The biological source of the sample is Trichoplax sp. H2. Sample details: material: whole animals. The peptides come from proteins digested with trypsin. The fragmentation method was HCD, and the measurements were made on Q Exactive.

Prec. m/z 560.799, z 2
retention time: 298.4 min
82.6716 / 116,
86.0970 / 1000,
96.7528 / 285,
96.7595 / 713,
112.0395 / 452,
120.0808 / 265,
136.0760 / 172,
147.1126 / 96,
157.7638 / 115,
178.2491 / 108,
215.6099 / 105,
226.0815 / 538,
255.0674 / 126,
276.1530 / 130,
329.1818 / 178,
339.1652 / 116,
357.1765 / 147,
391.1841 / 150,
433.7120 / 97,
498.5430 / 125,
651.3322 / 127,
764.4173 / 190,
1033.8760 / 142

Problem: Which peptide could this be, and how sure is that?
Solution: (ac)-SNLLFIDEK
Certainty: almost certain, 99%

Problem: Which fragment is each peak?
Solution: 86.10 imm L/I, 226.08 b2-H2O, 120.08 imm F, 764.42 y6, 329.18 a3, 391.18 y3, 357.18 b3, 276.15 y2, 651.33 y5, 339.17 b3-H2O, 147.11 y1